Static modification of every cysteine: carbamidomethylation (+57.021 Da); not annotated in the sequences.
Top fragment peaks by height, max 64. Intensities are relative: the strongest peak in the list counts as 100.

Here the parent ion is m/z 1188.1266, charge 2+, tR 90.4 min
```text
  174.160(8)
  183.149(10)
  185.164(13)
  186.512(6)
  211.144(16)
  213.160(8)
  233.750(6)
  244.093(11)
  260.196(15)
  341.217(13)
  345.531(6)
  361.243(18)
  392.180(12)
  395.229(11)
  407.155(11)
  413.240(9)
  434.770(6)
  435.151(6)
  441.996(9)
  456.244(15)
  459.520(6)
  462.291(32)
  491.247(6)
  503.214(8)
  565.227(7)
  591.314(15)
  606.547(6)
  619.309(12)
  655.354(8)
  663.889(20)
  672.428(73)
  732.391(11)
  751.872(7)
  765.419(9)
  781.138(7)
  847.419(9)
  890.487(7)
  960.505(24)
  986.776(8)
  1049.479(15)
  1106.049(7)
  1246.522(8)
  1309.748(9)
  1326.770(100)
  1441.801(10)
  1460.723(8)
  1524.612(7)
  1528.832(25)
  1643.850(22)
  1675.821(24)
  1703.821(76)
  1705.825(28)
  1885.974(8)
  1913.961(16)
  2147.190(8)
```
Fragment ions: 260.196 -> y(2), 361.243 -> y(3), 462.291 -> y(4), 672.428 -> y(6), 1326.770 -> y(13), 663.889 -> y(13)²⁺, 1441.801 -> y(14), 1528.832 -> y(15), 1643.850 -> y(16), 960.505 -> y(18)²⁺, 213.160 -> b(2), 341.217 -> b(3), 456.244 -> b(4), 619.309 -> b(5), 732.391 -> b(6), 847.419 -> b(7), 1049.479 -> b(9), 1703.821 -> b(16), 1913.961 -> b(18), 1309.748 -> y(13)-NH3, 185.164 -> a(2), 591.314 -> a(5), 1675.821 -> a(16), 183.149 -> internal IP-CO, 211.144 -> internal IP, 244.093 -> internal QD, 392.180 -> internal DYL, 407.155 -> internal QDY, 413.240 -> internal PITT
What it could be:
1. IVQDYLDSDPSGRSGIPITTIK	near certain, 99%
Theoretical neutral mass: 2374.2380 Da
Intensity explained: 75%
Cleavages seen: 12 of 21
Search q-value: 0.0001
From protein: Scinderin like a (scinla, A0A671V506)
Location: 666-687
Organism: Sparus aurata
Measured neutral mass: 2374.239 Da
Order not fixed by the main ion series: I1-V2, P10-I16, P17-I18, I21-K22

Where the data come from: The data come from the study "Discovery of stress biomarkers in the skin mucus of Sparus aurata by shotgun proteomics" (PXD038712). The analysed material came from Sparus aurata. Recorded for this sample: material: skin mucus; treatment: hypoxia. The enzyme used for digestion was trypsin. The peptides were measured on Q Exactive.